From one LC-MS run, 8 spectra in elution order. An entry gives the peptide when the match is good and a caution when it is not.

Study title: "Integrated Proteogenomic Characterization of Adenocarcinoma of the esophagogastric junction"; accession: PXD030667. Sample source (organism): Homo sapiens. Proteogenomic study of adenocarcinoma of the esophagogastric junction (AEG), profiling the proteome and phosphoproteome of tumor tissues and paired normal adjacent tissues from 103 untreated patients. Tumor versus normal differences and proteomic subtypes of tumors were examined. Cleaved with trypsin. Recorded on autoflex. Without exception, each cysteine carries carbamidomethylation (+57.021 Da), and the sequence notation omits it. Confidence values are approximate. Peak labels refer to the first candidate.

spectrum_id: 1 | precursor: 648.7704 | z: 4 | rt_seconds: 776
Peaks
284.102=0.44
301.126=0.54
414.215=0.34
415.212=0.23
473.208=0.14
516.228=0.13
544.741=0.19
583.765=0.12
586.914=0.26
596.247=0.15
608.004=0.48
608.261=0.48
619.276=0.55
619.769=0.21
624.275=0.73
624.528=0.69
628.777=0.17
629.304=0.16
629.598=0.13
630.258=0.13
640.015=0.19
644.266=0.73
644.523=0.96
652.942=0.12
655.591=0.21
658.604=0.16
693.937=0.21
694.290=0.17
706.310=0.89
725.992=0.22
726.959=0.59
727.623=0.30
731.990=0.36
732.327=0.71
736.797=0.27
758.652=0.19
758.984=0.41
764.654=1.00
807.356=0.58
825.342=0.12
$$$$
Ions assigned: no assignments
First choice: unassigned
Precursor neutral mass: 2591.052 Da

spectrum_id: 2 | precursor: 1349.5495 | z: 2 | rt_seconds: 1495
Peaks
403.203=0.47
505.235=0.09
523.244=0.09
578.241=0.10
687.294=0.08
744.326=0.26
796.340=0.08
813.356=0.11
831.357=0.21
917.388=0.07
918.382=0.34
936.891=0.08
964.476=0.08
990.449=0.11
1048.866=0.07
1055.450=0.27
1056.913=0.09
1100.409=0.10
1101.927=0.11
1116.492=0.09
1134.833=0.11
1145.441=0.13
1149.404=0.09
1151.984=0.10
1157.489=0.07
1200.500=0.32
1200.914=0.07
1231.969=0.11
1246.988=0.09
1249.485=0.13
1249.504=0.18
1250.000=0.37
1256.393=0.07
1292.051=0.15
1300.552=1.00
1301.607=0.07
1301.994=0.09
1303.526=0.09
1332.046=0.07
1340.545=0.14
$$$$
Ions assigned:
403.20	y5
744.33	y8
831.36	y9
918.38	y10
1055.45	y11
1056.91	y21^2+
1249.50	y25^2+
990.45	b10
813.36	y9-H2O
1151.98	y24-H3PO4^2+
1200.50	y25-H3PO4^2+
1116.49	b12-H2O
1300.55	prec-H3PO4^2+
1340.55	prec-H2O^2+
1250.00	y25^2+ 13C
First choice: SIPNSSSGPYGSQDS(+79.97)VHSSPEDGGGGR
Certainty: moderate, 70%
Lower-ranked matches: SIPNSSSGPYGS(+79.97)QDSVHSSPEDGGGGR (very weak, 20%)
Precursor neutral mass: 2697.084 Da

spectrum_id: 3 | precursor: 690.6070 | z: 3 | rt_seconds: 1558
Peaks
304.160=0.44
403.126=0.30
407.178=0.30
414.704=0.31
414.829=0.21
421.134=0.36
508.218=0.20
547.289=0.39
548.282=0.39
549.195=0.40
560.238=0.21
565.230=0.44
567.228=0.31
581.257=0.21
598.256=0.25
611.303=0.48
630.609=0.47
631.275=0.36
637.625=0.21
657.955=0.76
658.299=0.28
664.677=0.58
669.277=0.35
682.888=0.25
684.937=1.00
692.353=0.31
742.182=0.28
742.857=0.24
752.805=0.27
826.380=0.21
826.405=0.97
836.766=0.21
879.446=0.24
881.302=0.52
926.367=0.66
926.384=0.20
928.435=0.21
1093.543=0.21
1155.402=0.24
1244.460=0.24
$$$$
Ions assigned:
658.30	y5
826.41	y7
1093.54	y10
547.29	y10^2+
926.38	y16^2+
421.13	b4
549.20	b5
752.81	y13-NH3^2+
403.13	b4-H2O
657.96	prec-H3PO4^3+
669.28	prec-CH4SO^3+
684.94	prec-NH3^3+
First choice: M(+15.99)ADSQCTS(+79.97)PGIPAHMQSR
Certainty: very weak, 35%
Lower-ranked matches: M(+15.99)ADSQCT(+79.97)SPGIPAHMQSR (very weak, 5%)
Precursor neutral mass: 2068.799 Da

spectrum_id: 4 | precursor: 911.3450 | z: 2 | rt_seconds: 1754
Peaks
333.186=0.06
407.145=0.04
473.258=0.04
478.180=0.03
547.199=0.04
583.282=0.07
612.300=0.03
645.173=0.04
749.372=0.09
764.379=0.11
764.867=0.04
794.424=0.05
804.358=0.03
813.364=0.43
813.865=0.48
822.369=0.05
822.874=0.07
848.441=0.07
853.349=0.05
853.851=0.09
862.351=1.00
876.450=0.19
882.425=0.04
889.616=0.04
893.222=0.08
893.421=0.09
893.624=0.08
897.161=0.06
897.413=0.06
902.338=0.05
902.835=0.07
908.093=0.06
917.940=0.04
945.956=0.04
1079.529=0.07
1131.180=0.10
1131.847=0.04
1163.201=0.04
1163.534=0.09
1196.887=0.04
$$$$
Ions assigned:
333.19	y3
749.37	y7
848.44	y8
1079.53	y11
407.15	b3-H3PO4
478.18	b4-H3PO4
645.17	b5-H3PO4
862.35	prec-H3PO4^2+
902.34	prec-H2O^2+
902.84	prec-NH3^2+
First choice: S(+79.97)RT(+79.97)AS(+79.97)GSSVTSLDGTR
Certainty: moderate, 80%
Precursor neutral mass: 1820.675 Da

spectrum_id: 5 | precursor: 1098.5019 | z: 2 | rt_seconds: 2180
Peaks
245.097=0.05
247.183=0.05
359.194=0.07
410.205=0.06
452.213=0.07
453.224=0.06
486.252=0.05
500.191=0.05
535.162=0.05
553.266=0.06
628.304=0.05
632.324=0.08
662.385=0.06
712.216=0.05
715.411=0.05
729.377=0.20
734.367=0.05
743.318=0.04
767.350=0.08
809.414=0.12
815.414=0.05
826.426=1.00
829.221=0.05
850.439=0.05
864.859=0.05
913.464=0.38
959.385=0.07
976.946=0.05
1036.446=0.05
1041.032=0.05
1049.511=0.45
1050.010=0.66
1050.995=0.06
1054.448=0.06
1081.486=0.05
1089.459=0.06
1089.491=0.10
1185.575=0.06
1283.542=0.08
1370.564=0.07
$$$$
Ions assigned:
632.32	y5
729.38	y6
826.43	y7
913.46	y8
359.19	b3
1283.54	b11
1370.56	b12
486.25	y4-H2O
809.41	y7-NH3
734.37	y13-NH3^2+
743.32	b7-H3PO4
959.39	b9-H3PO4
1185.58	b11-H3PO4
1049.51	prec-H3PO4^2+
1089.49	prec-H2O^2+
410.21	int(SPPQ)
452.21	int(PPQE)
1050.01	prec-H3PO4^2+ 13C
First choice: KTES(+79.97)GEETDLISPPQEEVK
Certainty: weak, 60%
Lower-ranked matches: KTESGEET(+79.97)DLISPPQEEVK (very weak, 20%); KT(+79.97)ESGEETDLISPPQEEVK (very weak, 5%)
Precursor neutral mass: 2194.989 Da

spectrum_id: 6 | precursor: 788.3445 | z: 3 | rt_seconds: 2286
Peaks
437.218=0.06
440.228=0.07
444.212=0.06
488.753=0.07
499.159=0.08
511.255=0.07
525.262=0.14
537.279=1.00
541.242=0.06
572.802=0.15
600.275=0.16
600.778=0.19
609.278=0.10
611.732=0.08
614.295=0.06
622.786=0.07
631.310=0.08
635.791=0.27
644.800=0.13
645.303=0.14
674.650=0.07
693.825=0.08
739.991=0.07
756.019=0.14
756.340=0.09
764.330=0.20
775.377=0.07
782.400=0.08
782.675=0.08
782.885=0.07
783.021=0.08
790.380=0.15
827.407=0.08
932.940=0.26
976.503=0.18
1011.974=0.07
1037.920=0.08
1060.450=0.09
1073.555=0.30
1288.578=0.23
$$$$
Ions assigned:
775.38	y15^2+
932.94	y18^2+
499.16	b4
611.73	b11^2+
631.31	y12-NH3^2+
782.68	prec-NH3^3+
First choice: PFSS(+79.97)PSMSPSHGMNIHNLASGK
Certainty: very weak, 35%
Lower-ranked matches: PFS(+79.97)SPSMSPSHGMNIHNLASGK (very weak, 5%)
Precursor neutral mass: 2362.012 Da

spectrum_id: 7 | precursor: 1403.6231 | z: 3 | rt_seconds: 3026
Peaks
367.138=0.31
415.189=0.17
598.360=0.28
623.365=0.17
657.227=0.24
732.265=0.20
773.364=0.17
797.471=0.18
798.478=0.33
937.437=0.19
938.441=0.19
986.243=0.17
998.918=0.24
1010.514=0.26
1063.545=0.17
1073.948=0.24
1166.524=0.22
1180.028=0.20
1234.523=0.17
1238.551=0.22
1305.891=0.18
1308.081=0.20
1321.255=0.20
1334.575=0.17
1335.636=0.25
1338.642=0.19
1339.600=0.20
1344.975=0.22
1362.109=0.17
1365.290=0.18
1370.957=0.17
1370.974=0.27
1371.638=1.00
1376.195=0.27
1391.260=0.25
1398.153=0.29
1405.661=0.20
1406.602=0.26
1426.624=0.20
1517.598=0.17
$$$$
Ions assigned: no assignments
First choice: not identified
Precursor neutral mass: 4207.847 Da

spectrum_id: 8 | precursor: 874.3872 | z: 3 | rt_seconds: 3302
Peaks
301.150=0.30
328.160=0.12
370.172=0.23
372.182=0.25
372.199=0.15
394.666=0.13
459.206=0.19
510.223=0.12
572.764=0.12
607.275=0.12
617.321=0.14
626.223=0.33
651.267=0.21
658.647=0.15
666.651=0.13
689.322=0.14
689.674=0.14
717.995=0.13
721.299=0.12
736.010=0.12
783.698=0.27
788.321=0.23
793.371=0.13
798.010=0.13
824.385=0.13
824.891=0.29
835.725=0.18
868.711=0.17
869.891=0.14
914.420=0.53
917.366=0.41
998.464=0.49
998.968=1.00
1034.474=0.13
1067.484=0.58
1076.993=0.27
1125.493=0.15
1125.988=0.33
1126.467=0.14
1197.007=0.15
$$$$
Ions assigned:
651.27	y5
788.32	y6
394.67	y6^2+
917.37	y7
793.37	y13^2+
914.42	y17^2+
998.46	y19^2+
1125.49	y21^2+
798.01	y23^3+
301.15	b4
372.18	b5
626.22	b7
1067.48	b14-H3PO4
868.71	prec-NH3^3+
998.97	y19^2+ 13C
1125.99	y21^2+ 13C
First choice: ASAAASS(+79.97)PAGGGAEALELLEHCGVCR
Certainty: moderate, 80%
Lower-ranked matches: ASAAAS(+79.97)SPAGGGAEALELLEHCGVCR (very weak, 10%)
Precursor neutral mass: 2620.140 Da